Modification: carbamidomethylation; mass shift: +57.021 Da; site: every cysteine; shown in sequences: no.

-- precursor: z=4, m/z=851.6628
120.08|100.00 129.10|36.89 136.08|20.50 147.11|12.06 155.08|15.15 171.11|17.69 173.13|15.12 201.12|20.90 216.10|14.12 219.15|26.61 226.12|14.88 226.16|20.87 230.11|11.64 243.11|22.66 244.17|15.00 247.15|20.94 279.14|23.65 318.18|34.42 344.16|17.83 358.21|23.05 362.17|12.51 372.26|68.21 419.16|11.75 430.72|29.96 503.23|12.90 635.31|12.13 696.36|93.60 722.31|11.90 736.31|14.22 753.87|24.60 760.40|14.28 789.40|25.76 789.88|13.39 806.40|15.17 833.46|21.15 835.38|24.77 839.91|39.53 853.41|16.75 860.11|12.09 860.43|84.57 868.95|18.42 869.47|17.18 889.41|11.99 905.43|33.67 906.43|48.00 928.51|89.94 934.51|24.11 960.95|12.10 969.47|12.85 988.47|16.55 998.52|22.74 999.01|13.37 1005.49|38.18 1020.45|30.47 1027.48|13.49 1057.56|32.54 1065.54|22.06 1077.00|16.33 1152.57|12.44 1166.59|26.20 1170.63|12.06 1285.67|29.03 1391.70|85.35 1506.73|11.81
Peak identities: [(147.11, "y1 +K"), (372.26, "y3 +PK"), (833.46, "y7"), (934.51, "y8 +T"), (1065.54, "y9 +M"), (1166.59, "y10 +T"), (1391.70, "y13 +PGA"), (696.36, "y13++"), (1506.73, "y14 +D"), (753.87, "y14++"), (789.40, "y15++ +A"), (839.91, "y16++ +T"), (905.43, "y17++ +M"), (969.47, "y18++ +Q"), (1077.00, "y20++ +TN"), (201.12, "b2 +IS"), (736.31, "b6"), (835.38, "b7 +V"), (906.43, "b8 +A"), (1005.49, "b9 +V"), (1152.57, "b10 +F"), (129.10, "y1-H2O"), (960.95, "y18-NH3++"), (889.41, "b8-NH3"), (988.47, "b9-NH3"), (173.13, "a2"), (155.08, "internal-PG"), (171.11, "internal-VA"), (216.10, "internal-TN"), (219.15, "internal-VF-CO"), (226.12, "internal-PGA"), (226.16, "internal-PK"), (230.11, "internal-GAT"), (243.11, "internal-NQ"), (247.15, "internal-VF"), (318.18, "internal-AVF"), (344.16, "internal-TNQ"), (419.16, "internal-MTAD"), (120.08, "F immonium"), (136.08, "Y immonium")]
Match: ISEEYNVAVFVTNQMTADPGATMTFQADPKK
Reliability: very strong
Modifications: none
Formula: C149H231N37O50S2
Intensity explained: 66%
Species: Homo sapiens

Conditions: The biological source of the sample is Homo sapiens. Proteins were cut into peptides with trypsin. Precursors were fragmented using HCD.